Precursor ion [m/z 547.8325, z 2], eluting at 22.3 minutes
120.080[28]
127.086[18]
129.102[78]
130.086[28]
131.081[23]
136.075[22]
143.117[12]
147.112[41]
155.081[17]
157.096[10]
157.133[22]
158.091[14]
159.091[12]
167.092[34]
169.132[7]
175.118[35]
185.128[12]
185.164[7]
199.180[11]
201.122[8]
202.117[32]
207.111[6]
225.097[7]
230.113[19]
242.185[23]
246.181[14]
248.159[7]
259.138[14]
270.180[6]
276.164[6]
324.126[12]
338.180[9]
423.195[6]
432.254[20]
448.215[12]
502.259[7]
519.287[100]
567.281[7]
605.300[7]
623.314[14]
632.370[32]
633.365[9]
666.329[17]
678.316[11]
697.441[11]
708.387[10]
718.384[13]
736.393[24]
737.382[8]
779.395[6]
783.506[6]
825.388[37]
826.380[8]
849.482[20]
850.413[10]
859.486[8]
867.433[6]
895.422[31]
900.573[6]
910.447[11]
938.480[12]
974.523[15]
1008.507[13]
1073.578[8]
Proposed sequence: H(cam)EVLSLLVK, 50% / (cam)-HEVLSLLVK, 35% / something else, 15%
Measured neutral mass: 1093.650 Da
Annotated peaks for the first candidate:
m/z 147.11: y1
m/z 246.18: y2
m/z 900.57: y8
m/z 324.13: b2
m/z 423.20: b3
m/z 623.31: b5
m/z 736.39: b6
m/z 849.48: b7
m/z 129.10: y1-H2O
m/z 130.09: y1-NH3
m/z 605.30: b5-H2O
m/z 718.38: b6-H2O
m/z 167.09: a1

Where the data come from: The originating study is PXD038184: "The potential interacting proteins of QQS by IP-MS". Taxonomy: Arabidopsis thaliana. Conditions of this sample: material: anthers; time: flower stage 12-15; extract: immunoprecipitate. The digestion used trypsin. Measured on LTQ (HCD).